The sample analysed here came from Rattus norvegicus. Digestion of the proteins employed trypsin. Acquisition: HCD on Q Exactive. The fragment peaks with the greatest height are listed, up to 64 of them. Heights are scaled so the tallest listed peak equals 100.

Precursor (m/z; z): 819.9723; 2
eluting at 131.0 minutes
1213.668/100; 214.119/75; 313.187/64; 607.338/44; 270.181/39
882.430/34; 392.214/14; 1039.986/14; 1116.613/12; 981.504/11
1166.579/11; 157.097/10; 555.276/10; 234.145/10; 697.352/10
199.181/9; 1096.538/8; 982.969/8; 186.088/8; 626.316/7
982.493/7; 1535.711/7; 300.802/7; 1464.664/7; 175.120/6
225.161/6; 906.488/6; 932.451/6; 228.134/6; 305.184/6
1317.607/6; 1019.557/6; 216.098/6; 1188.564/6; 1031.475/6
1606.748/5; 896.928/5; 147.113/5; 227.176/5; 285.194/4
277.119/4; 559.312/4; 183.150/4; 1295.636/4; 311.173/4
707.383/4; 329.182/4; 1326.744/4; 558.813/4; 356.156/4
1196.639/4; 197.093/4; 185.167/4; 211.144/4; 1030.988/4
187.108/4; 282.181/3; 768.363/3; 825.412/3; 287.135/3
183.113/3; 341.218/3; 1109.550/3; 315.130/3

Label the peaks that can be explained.
175.120: y1, 707.383: y6, 906.488: y8, 1019.557: y9, 1116.613: y10, 558.813: y10^2+, 1213.668: y11, 607.338: y11^2+, 1326.744: y12, 214.119: b2, 313.187: b3, 1196.639: y11-NH3, 197.093: b2-NH3, 285.194: a3, 183.150: int(IP-CO), 211.144: int(IP), 282.181: int(PLA), 559.312: y10^2+ M+1

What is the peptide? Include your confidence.
VNVIPPLAQATVNFR
Confidence: confident
Close rivals: none close